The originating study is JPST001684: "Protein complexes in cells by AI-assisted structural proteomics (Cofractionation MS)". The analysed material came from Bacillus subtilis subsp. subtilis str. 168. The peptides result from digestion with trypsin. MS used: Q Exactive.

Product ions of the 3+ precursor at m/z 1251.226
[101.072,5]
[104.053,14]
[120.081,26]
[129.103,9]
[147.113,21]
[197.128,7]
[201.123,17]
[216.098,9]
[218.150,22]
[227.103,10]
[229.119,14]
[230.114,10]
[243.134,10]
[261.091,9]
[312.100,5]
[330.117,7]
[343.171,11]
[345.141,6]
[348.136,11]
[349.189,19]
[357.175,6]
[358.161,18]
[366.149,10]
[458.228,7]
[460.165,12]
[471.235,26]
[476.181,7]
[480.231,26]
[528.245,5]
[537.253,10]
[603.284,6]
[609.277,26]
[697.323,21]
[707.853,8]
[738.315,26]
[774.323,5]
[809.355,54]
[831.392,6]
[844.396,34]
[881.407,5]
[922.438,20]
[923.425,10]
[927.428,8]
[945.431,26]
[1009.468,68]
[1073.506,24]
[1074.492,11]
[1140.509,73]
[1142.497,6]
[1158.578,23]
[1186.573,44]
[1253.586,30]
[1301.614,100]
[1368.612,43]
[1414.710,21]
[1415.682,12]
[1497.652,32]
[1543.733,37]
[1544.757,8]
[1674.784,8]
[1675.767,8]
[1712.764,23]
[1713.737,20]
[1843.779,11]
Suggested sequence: ADRQPEFTQIDIEMSFMSQEDIMSLAEEMMAK, probability 0.99
Chemical formula: C158H251N39O56S5; Share of listed intensity explained: 89%; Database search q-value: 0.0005; Organism: Bacillus subtilis
Annotated peaks: y(1) +K at 147.113, y(2) +A at 218.150, y(3) +M at 349.189, y(4) +M at 480.231, y(5) +E at 609.277, y(6) +E at 738.315, y(7) +A at 809.355, y(8) +L at 922.438, y(9) +S at 1009.468, y(10) +M at 1140.509, y(11) +I at 1253.586, y(12) +D at 1368.612, y(13) +E at 1497.652, y(15) +SQ at 1712.764, y(16) +M at 1843.779, b(3) +ADR at 343.171, b(4) +Q at 471.235, b(6) +PE at 697.323, b(7) +F at 844.396, b(8) +T at 945.431, b(9) +Q at 1073.506, b(9) 2+ at 537.253, b(10) +I at 1186.573, b(11) +D at 1301.614, b(12) +I at 1414.710, b(12) 2+ at 707.853, b(13) +E at 1543.733, b(14) +M at 1674.784, b(15) 2+ +S at 881.407, y(1)-H2O at 129.103, y(2)-NH3 at 201.123, b(8)-H2O at 927.428, b(9)-H2O 2+ at 528.245, internal SQ at 216.098, internal PE at 227.103, internal ID at 229.119, internal TQ at 230.114, internal IE at 243.134, internal EM at 261.091, internal SQE at 345.141, internal MSF-H2O at 348.136, internal QID at 357.175, internal DIE at 358.161, internal MSF at 366.149, internal TQID at 458.228, internal SQED at 460.165, internal MSQE at 476.181, imm. Q at 101.072, imm. M at 104.053, imm. F at 120.081